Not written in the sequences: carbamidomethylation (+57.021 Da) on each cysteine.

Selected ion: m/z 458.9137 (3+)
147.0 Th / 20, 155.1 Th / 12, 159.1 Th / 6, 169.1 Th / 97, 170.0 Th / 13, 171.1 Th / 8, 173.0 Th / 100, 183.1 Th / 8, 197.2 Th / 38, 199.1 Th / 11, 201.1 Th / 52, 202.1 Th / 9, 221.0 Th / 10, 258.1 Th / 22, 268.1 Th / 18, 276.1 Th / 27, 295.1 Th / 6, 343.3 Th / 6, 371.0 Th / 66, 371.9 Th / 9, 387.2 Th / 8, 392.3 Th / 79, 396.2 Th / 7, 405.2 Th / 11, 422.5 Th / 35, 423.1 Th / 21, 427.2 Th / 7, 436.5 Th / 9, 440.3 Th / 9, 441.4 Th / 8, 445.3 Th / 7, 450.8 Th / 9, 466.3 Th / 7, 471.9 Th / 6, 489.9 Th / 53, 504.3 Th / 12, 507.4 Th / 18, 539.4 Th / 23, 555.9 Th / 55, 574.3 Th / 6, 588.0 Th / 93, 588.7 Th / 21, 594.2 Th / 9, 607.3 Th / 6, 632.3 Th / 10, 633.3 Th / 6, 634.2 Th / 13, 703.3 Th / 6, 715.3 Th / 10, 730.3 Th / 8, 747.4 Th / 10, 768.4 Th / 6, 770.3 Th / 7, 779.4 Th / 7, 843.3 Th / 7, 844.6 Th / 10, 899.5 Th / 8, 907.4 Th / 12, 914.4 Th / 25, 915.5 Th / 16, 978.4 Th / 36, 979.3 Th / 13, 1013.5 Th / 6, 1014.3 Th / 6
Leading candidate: VTPVAQM(+15.99)KVEEK
Conf.: secure, 99%
Next best: none
Theoretical neutral mass: 1373.7225 Da
Precursor mass error: -2.3 ppm
Matched intensity: 47%
Bond coverage: 10 of 11
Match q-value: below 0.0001
From protein: Copper amine oxidase domain protein (HMPREF0389_01225, D6GSY8)
Location: 414-425
Neutral mass: 1373.719 Da
Stretches of unproven order: V1-T2
Fragment annotation:
173.0 → a2
588.0 → y10^2
392.3 → y10^3
489.9 → y8^2
201.1 → b2
978.4 → y8
276.1 → y2
539.4 → y9^2
258.1 → y2-18
147.0 → y1
979.3 → y8 iso1
907.4 → y7
504.3 → y4
405.2 → y3
632.3 → y5
436.5 → b8^2
183.1 → b2-18
445.3 → y7-18^2
427.2 → b8-18^2
779.4 → y6

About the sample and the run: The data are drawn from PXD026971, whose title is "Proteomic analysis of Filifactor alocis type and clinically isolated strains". The analysed material came from Filifactor alocis. Plate-grown cells (FAA, anaerobic, 3 days) suspended in PBS, digested with PreOmics iST kit; nano-LC C18 (EASY-Spray) 110 min gradient, Orbitrap Fusion DDA, HCD ion trap MS/MS; pooled reference sample for Progenesis label-free quantification. Recorded for this sample: material: cells; medium: fastidious anaerobe agar; time: 3 days; extract: tryptic digest (PreOmics iST). Proteins were subjected to digestion with trypsin. The measurements used Orbitrap Fusion as the mass spectrometer and HCD for fragmentation. Expect fragment mass errors of up to 0.5 m/z.